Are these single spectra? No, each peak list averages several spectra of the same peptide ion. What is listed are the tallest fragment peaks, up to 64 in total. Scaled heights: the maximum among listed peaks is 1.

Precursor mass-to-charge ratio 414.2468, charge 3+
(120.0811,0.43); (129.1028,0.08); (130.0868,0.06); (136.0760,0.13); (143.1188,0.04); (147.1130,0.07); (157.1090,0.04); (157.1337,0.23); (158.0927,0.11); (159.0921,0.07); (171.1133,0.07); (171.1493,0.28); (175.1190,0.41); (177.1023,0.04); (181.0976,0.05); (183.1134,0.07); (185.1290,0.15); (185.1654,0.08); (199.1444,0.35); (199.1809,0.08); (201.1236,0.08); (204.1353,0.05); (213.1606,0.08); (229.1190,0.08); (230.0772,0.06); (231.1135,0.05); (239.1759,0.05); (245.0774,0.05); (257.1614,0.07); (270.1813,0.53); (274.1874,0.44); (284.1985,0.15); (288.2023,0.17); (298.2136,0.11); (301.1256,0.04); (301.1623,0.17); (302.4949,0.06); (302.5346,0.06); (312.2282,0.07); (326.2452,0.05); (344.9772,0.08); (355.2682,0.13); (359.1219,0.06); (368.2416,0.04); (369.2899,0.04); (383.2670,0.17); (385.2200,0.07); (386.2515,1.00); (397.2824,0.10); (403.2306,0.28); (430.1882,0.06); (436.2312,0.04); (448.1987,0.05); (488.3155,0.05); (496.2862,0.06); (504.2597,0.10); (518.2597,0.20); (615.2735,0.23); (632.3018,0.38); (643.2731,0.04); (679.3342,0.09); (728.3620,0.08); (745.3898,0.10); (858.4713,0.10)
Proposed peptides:
1) VVAILLNDEVR (almost certain, 99%)
Molecular formula: C55H97N15O17; Calculated mass: 1239.7187 Da; Bond coverage: 9 of 10; Organism: Escherichia coli; Order taken from the database: none
Fragment ions: 175.1190 -> y1, 274.1874 -> y2, 403.2306 -> y3, 518.2597 -> y4, 632.3018 -> y5, 745.3898 -> y6, 858.4713 -> y7, 199.1444 -> b2, 270.1813 -> b3, 383.2670 -> b4, 157.1090 -> y1-H2O, 158.0927 -> y1-NH3, 257.1614 -> y2-NH3, 385.2200 -> y3-H2O, 615.2735 -> y5-NH3, 728.3620 -> y6-NH3, 171.1493 -> a2, 355.2682 -> a4, 143.1188 -> internal-VA-CO, 157.1337 -> internal-AI-CO, 171.1133 -> internal-VA, 185.1290 -> internal-AI, 201.1236 -> internal-EV-CO, 229.1190 -> internal-EV, 230.0772 -> internal-ND, 245.0774 -> internal-DE, 284.1985 -> internal-VAI, 298.2136 -> internal-AIL, 359.1219 -> internal-NDE, 397.2824 -> internal-VAIL

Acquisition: The sample was prepared from Escherichia coli. The method of fragmentation was HCD.